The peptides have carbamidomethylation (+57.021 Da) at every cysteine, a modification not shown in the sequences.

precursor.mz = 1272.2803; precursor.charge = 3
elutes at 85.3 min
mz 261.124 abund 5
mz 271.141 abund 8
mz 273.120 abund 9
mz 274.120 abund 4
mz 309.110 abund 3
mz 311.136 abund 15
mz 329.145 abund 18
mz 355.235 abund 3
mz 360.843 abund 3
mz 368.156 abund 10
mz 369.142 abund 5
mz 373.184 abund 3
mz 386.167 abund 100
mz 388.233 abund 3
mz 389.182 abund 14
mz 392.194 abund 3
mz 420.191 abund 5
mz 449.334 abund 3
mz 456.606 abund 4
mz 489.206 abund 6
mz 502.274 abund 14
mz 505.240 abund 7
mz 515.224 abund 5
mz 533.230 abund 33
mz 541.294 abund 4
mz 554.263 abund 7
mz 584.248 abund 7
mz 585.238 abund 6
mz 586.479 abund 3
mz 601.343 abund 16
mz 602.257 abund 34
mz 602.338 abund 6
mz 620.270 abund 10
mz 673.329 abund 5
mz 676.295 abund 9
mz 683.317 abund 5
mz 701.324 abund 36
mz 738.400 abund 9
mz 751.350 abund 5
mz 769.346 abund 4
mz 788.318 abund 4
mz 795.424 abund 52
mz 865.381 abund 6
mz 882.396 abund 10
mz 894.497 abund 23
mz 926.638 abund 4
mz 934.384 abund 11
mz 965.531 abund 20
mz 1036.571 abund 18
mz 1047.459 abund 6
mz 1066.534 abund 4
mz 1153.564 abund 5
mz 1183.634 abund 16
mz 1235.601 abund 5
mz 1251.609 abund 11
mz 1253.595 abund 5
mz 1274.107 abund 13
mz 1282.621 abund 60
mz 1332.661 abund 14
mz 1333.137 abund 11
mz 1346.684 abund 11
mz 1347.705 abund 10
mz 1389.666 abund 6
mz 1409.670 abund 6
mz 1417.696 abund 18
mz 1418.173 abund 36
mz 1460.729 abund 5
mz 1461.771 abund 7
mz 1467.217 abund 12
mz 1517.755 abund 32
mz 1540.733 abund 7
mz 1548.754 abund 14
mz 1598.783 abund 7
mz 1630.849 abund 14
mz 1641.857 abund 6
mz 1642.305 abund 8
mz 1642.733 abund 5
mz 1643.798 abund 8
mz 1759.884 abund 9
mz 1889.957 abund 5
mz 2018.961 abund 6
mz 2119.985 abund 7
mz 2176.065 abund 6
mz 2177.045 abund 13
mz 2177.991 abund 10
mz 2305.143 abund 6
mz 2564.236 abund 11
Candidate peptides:
- (+42.01)-ASQGFSVYVGNVPYQGTEEEIGNYFAAVGHVNNVR (confidence 0.99)
PTMs: acetylation on the N-terminus | Chemical formula: C170H248N46O55 | Monoisotopic mass: 3813.8023 Da | Explained intensity: 70%
Peak labels:
y3: 388.233
y4: 502.274
y5: 601.343
y6: 738.400
y7: 795.424
y8: 894.497
y9: 965.531
y10: 1036.571
y11: 1183.634
y12: 1346.684
y13: 1460.729
y14: 1517.755
y15: 1630.849
y16: 1759.884
y20: 2176.065
y23: 2564.236
y23(2+): 1282.621
y26(2+): 1417.696
y27(2+): 1467.217
y28(2+): 1548.754
b3: 329.145
b4: 386.167
b5: 533.230
b6: 620.270
b8: 882.396
b12: 1251.609
y23-17(2+): 1274.107
b3-18: 311.136
b4-18: 368.156
b4-17: 369.142
b5-18: 515.224
b6-18: 602.257
b7-18: 701.324
b8-17: 865.381
a5: 505.240
int PY: 261.124
int VGN: 271.141
int SQG: 273.120
int PYQ: 389.182
int SQGF: 420.191
int PYQGTE: 676.295

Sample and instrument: Apparently 1 µg total protein injected on a Q Exactive with a 12 cm column at room temperature; acetic acid may have been used in extraction. Enzyme: trypsin. Ion dissociation was performed by HCD.